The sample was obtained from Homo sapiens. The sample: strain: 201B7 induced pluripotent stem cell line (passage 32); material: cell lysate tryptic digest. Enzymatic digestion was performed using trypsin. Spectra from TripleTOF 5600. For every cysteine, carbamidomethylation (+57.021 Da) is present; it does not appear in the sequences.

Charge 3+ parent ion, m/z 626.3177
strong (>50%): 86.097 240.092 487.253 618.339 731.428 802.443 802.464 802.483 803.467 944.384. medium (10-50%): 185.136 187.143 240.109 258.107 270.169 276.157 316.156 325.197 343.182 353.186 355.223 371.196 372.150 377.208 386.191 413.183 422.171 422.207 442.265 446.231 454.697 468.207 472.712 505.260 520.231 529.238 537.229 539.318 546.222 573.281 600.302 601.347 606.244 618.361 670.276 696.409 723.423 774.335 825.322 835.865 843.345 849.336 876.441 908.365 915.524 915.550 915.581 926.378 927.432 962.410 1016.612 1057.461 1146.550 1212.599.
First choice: EQLDSSNSTIAILQTEK (confidence 99%)
Modifications: none; Error: -6.0 ppm; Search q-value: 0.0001; Observed mass: 1875.931 Da; Stretches of unproven order: E1-Q2, D4-N7, E16-K17
Peak identities: 86.097 = imm L/I; 258.107 = b2+; 276.157 = y2+; 353.186 = b3-H2O+; 371.196 = b3+; 377.208 = y3+; 468.207 = b4-H2O+; 487.253 = y4-H2O+; 505.260 = y4+; 618.339 = y5+; 731.428 = y6+; 774.335 = b7+; 802.464 = y7+; 843.345 = b8-H2O+; 915.550 = y8+; 944.384 = b9-H2O+; 962.410 = b9+; 1016.612 = y9+; 1057.461 = b10-H2O+